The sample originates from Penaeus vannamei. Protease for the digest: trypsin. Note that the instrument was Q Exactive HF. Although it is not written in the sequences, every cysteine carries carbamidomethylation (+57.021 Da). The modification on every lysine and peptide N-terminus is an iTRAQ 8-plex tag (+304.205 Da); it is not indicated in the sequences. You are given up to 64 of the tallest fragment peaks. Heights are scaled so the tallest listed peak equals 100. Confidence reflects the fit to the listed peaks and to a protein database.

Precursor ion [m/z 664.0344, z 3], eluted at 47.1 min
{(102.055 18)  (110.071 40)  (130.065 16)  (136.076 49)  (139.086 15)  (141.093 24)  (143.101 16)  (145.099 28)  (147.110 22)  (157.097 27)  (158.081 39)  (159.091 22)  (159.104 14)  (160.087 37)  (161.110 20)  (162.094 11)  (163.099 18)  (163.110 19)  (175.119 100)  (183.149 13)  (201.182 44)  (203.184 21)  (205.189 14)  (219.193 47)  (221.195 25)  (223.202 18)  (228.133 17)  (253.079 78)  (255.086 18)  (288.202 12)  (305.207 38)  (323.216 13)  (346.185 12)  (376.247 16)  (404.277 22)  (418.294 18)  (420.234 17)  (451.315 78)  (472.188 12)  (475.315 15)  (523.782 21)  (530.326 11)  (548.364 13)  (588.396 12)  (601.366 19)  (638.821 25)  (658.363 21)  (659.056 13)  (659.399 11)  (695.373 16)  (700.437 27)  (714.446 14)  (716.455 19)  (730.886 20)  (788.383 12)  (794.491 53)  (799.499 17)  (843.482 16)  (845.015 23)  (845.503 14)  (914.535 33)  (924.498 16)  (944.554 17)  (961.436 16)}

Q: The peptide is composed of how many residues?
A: 14 residues.

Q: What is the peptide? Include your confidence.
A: DRDNLQTELALLER
Estimated confidence: high

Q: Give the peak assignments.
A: 175.119 y1; 530.326 y4; 601.366 y5; 714.446 y6; 843.482 y7; 944.554 y8; 420.234 b1; 346.185 b3 2+; 523.782 b6 2+; 638.821 b8 2+; 695.373 b9 2+; 730.886 b10 2+; 788.383 b4-NH3; 658.363 precursor-NH3 3+; 102.055 immonium E

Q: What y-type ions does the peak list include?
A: y1, y4, y5, y6, y7 and y8.